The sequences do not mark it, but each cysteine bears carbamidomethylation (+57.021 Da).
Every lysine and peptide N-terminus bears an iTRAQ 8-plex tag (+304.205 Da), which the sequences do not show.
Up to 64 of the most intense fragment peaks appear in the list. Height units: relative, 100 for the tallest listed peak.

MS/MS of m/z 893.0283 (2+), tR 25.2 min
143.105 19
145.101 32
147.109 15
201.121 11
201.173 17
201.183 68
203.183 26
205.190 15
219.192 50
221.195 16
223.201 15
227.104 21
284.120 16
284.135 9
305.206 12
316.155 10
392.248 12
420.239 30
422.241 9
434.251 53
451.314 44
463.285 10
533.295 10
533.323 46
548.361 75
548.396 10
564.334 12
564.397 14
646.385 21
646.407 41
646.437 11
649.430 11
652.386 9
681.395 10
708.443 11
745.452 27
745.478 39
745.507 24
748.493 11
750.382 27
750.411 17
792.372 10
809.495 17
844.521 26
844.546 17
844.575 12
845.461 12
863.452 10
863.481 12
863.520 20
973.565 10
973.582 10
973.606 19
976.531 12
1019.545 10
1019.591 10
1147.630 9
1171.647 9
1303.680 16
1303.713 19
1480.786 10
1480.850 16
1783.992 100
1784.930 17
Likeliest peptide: SATADILTGLSK (0.85) or something else (0.15)
Modified residues: only the fixed ones; Share of listed intensity explained: 12%; Bonds covered: 8 of 11
Peak labels:
mz,ion
392.248,b1
451.314,y1
463.285,b2
564.334,b3
708.443,y4
750.382,b5
809.495,y5
845.461,b6-H2O
863.481,b6
Further peaks fit a co-eluting peptide: EVLVVESENPEGAGVDVTPK (3+), giving b2 533.323, b3 646.407, b4 745.478, b5 844.546, b6 973.582

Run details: The sample comes from Arachis hypogaea. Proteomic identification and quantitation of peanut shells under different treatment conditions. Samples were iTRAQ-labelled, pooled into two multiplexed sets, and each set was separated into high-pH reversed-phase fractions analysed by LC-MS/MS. Sample conditions: run type: fraction series; material: shell; extract: high-pH reversed-phase peptide fraction; itraq channels: mixed treatment conditions. Protease used: trypsin. Run on TripleTOF 5600.